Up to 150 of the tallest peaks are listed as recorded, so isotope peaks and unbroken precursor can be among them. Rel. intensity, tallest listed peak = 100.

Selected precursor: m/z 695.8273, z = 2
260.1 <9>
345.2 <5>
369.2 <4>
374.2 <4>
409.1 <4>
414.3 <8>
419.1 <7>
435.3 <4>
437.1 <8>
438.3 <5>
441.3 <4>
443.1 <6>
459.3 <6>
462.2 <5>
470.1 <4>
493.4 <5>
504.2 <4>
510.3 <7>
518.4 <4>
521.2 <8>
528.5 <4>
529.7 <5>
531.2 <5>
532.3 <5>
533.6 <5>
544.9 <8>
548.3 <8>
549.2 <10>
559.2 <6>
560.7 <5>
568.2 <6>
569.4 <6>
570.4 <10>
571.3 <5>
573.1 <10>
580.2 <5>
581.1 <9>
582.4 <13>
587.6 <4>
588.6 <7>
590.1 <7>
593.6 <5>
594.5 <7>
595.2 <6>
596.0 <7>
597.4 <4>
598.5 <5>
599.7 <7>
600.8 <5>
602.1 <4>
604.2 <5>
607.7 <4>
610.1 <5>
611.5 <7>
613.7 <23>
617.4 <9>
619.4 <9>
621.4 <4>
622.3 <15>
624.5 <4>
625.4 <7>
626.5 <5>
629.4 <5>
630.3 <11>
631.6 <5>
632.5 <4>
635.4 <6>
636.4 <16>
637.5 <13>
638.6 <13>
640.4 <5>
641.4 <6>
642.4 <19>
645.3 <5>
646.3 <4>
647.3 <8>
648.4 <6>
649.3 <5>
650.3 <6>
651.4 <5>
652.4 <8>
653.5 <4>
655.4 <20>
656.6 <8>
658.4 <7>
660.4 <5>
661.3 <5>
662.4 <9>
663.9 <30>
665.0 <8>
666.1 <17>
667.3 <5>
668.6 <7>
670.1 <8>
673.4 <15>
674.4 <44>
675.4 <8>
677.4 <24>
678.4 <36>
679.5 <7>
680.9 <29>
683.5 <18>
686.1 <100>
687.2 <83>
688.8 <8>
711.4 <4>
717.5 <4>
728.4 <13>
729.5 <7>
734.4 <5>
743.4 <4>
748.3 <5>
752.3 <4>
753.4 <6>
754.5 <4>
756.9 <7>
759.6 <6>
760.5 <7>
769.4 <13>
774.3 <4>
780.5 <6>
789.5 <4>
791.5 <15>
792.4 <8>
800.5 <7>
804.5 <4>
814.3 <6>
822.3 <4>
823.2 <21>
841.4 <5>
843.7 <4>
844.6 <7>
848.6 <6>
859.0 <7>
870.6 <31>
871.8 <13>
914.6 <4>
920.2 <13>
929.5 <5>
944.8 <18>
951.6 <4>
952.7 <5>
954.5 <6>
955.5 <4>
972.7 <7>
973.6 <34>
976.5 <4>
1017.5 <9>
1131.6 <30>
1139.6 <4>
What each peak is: 345.2 (y3 +PTK); 459.3 (y4 +N); 870.6 (y7 +TFY); 1017.5 (y8 +F); 1131.6 (y9 +N); 630.3 (y10^2+ +Q); 260.1 (b2 +MQ); 374.2 (b3 +N); 521.2 (b4 +F); 441.3 (y4-H2O); 504.2 (b4-NH3); 622.3 (y5 or b5); 769.4 (y6 or b6)
Call: MQNFTFYNPTK
Confidence: 90%
Next best: nothing close
PTMs: none | Precursor mass error: +1.0 ppm | Intensity explained: 10% | Bond coverage: 6 of 10 | Neutral mass: 1389.640 Da

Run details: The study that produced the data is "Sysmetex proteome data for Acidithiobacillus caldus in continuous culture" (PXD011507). The sample is from Acidithiobacillus caldus. The protein sample was treated with trypsin for digestion. MS/MS on LTQ Orbitrap Elite, fragmentation by CID. Fragment masses are of low resolution, good to about 0.5 m/z.